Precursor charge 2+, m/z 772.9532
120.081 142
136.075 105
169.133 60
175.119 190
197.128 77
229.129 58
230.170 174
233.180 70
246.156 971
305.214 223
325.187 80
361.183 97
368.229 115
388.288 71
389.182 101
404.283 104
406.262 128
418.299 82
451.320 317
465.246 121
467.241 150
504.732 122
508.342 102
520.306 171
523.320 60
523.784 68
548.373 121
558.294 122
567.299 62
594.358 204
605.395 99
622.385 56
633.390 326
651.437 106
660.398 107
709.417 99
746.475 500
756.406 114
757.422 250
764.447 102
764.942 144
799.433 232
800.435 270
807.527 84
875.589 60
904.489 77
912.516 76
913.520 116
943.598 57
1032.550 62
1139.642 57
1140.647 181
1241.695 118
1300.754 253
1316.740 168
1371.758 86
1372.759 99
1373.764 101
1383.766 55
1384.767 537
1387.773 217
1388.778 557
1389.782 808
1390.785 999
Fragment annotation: y1 175.119, y2 246.156, y3 361.183, y7 799.433, y8 912.516, y10 1139.642, b1 406.262, b2 520.306, b3 633.390, b4 746.475, y2-NH3 229.129, a3 605.395, tag ion 305.214
Suggested sequence: [+304.2071]-TNIIPVIEDAR
Estimated probability: 0.90
Runners-up: [+304.2071]-TNIIPVLEDAR (0.05)
Calculated mass: 1543.8894 Da | Explained intensity: 27% | Cleavages seen: 7 of 10 | Order not shown by the fragments: P5-E8

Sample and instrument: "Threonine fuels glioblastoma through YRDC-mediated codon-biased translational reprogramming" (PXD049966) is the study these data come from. organism=Homo sapiens. Sample conditions: strain: GSC456; material: glioblastoma stem cells; health: glioblastoma; fraction: 04. Proteolysis: trypsin. Fragmentation by HCD; spectra measured on Orbitrap Fusion Lumos.